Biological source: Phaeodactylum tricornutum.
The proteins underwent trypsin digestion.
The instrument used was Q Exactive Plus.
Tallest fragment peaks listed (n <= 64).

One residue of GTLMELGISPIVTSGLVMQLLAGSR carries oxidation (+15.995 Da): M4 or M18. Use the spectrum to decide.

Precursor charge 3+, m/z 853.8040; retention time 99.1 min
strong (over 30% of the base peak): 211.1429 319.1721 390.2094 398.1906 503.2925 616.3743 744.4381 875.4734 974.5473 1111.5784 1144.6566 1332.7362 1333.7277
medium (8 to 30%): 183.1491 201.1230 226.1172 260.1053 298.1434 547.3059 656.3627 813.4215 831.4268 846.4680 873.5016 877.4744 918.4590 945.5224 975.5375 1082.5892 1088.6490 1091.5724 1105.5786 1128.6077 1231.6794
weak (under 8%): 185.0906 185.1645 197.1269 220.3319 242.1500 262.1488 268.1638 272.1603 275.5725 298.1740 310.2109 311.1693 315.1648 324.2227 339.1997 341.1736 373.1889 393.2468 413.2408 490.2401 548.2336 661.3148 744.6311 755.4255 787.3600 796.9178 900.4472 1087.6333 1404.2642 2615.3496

Assigned site M4: GTLM(ox)ELGISPIVTSGLVMQLLAGSR. Ion(s) y8+ at 875.4734, y9+ at 974.5473 and y11+ at 1144.6566: match for M4, no match for M18.

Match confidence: 99%
Labelled peaks:
y2+	262.15
y3+	319.17
y4+	390.21
y5+	503.29
y6+	616.37
y7+	744.44
y8+	875.47
y9+	974.55
y10+	1087.63
y11+	1144.66
y12+	1231.68
y13+	1332.74
b3+	272.16
b5+	548.23
b6+	661.31
b8+	831.43
b9+	918.46
b11+	1128.61
y4-NH3+	373.19
b8-H2O+	813.42
b9-H2O+	900.45
PI-CO internal	183.15
SP internal	185.09
IS internal	201.12
PI internal	211.14
QL internal	242.15
MQ internal	260.11
ISP internal	298.17
PIV internal	310.21
ELGI internal	413.24